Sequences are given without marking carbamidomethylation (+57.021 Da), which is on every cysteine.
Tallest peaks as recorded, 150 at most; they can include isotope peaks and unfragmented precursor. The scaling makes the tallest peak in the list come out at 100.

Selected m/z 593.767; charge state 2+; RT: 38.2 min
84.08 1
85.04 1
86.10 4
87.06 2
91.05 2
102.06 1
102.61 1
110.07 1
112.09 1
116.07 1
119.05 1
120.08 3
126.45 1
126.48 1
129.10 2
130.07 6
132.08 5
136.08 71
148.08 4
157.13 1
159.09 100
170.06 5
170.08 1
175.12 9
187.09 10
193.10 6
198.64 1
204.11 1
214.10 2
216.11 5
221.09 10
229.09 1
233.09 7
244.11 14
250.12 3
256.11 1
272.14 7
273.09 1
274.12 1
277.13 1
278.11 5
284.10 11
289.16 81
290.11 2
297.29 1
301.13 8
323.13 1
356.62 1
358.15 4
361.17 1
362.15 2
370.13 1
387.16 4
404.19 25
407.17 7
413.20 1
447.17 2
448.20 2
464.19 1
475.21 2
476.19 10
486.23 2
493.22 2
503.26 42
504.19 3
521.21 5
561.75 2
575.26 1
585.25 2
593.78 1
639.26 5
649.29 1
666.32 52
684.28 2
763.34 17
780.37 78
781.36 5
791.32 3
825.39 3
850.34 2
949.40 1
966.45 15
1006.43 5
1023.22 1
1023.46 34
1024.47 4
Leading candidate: YGWNYVDNR
Probability correct: 99%
Mods: none; Matched intensity: 83%; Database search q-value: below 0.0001; From protein: Alkaline phosphatase (SMACR_01952, A0A8S8ZLL2); Precursor neutral mass: 1185.519 Da
Fragment ions: Imm-W = 159.09, y2 = 289.16, y6 = 780.37, Imm-Y = 136.08, y5 = 666.32, y4 = 503.26, y8 = 1023.46, y3 = 404.19, y6-NH3 = 763.34, y7 = 966.45, internal-GW = 244.11, b2 = 221.09, y1 = 175.12, internal-WN = 301.13, b3 = 407.17, y2-NH3 = 272.14, a2 = 193.10, b4 = 521.21, internal-NY = 278.11, internal-GW-CO = 216.11, y8-NH3 = 1006.43, internal-GWN = 358.15, y3-NH3 = 387.16, b4-NH3 = 504.19, internal-NY-CO = 250.12, Imm-N = 87.06, precursor-NH3 2+ = 585.25, y4-NH3 = 486.23, y7-NH3 2+ = 475.21, a4 = 493.22, b5 = 684.28, y7-NH3 = 949.40, y5-NH3 = 649.29, internal-WNY = 464.19, Imm-R-NH3 = 112.09

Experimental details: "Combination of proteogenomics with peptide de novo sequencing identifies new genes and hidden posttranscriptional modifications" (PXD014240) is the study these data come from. Material from Sordaria macrospora was analysed. Sample details: strain: R19027 (wild type); genotype: wild type; genome: PRJNA391581; material: mycelium; time: 7 days; medium: BMM liquid medium; method: trypsin digestion, pH 8. Protease for the digest: trypsin.